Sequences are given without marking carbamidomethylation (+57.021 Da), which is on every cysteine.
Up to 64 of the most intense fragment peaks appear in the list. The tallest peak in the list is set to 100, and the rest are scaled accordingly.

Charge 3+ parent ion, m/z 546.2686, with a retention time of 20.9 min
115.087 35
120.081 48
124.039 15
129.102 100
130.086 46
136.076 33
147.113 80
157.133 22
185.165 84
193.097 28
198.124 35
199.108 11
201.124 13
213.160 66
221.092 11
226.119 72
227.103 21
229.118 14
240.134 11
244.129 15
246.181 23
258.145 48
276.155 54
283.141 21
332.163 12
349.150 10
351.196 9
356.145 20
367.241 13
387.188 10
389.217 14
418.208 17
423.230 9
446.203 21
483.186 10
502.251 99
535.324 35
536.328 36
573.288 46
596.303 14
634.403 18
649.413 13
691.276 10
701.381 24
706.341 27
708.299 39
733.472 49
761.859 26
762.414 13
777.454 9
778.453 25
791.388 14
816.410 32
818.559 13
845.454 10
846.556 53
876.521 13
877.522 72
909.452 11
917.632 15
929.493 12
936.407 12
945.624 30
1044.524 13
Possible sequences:
#1 PQGYFDIDKAPEEK [99%]
Mods: none
Error: +3.6 ppm
Bond coverage: 11 of 13
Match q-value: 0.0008
Organism: Coprothermobacter proteolyticus
Measured neutral mass: 1635.784 Da
Order taken from the database: P1-Q2, P11-E12
Interpreted peaks:
- 147.113: y1
- 276.155: y2
- 502.251: y4
- 573.288: y5
- 701.381: y6
- 351.196: y6^2
- 816.410: y7
- 929.493: y8
- 1044.524: y9
- 596.303: y10^2
- 706.341: y12^2
- 226.119: b2
- 283.141: b3
- 446.203: b4
- 708.299: b6
- 936.407: b8
- 129.102: y1-H2O
- 130.086: y1-NH3
- 258.145: y2-H2O
- 387.188: y3-H2O
- 761.859: y13-NH3^2
- 691.276: b6-NH3
- 198.124: a2
- 418.208: a4
- 193.097: internal GY-CO
- 199.108: internal PE-CO
- 201.124: internal DI-CO
- 221.092: internal GY
- 227.103: internal PE
- 229.118: internal DI
- 244.129: internal DK
- 349.150: internal QGY
- 356.145: internal PEE
- 483.186: internal GYFD
- 120.081: immonium F
- 136.076: immonium Y

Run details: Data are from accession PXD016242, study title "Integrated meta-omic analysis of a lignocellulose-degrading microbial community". The sample: organism: SEM1b microbial consortium (Ruminiclostridium thermocellum, Coprothermobacter proteolyticus, Methanothermobacter thermautotrophicus and others); material: cells from culture; medium: spruce cellulose medium; time: 38 h. Protease for the digest: trypsin. MS instrument: Q Exactive | fragmentation: HCD.